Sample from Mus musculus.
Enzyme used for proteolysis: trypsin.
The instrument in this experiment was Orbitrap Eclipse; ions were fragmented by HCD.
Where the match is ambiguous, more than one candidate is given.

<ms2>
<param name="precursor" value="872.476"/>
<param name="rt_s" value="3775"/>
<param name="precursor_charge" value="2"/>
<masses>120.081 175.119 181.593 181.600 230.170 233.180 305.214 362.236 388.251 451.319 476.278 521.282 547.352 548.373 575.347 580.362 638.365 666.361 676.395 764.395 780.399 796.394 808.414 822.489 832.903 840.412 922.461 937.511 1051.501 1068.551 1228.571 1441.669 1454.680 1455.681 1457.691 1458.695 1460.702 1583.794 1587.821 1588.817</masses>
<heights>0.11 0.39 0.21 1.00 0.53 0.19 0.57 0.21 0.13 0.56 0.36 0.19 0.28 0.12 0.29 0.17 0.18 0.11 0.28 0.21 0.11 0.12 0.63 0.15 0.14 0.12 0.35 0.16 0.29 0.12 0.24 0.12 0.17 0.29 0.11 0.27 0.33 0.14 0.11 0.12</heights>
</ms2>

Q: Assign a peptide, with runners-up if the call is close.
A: [TMTpro]-GNVTMDEIEK[TMTpro] 99%

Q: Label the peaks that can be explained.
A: y1 451.319; y2 580.362; y4 822.489; y5 937.511; y6 1068.551; b1 362.236; b2 476.278; b3 575.347; b4 676.395; b6 922.461; b7 1051.501; a3 547.352; tag ion 305.214

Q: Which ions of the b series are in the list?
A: b1, b2, b3, b4, b6 and b7.

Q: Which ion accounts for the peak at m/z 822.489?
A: m/z 822.489 is y4: the last 4 residues (EIEK), charge 1+.

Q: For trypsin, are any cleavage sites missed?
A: Missed sites: 0.

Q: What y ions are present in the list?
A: y1, y2, y4, y5 and y6.